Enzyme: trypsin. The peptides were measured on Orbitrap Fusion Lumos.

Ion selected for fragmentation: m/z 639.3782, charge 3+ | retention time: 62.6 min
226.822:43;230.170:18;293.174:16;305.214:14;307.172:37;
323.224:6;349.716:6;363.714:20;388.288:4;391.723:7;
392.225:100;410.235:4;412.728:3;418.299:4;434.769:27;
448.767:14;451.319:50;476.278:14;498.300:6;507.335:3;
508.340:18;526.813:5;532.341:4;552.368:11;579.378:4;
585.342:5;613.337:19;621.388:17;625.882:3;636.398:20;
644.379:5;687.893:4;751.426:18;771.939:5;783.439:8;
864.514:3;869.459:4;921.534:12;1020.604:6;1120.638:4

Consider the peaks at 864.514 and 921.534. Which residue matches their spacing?
gap=57.020; residue=glycine (G); residue mass=57.021

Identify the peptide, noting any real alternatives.
[TMTpro]-GNHLGIVGLN[Deamidated]GAGK[TMTpro] [firm, 99%]

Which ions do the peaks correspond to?
intact tag (305.21), b3++ (307.17), b4++ (363.71), b5++ (392.23), b6++ (448.77), y1 (451.32), b2 (476.28), b7++ (498.30), y2 (508.34), b8++ (526.81), y3 (579.38), a3 (585.34), b3 (613.34), y4 (636.40), y5 (751.43), b5 (783.44), y6 (864.51), y7 (921.53), y8 (1020.60)

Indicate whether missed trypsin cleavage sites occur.
Count: 0.

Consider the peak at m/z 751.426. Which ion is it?
The peak at m/z 751.426 comes from y5, that is, the last 5 residues (NGAGK), charge 1+.

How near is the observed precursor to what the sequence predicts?
Calc. m/z 639.3785, error -0.5 ppm.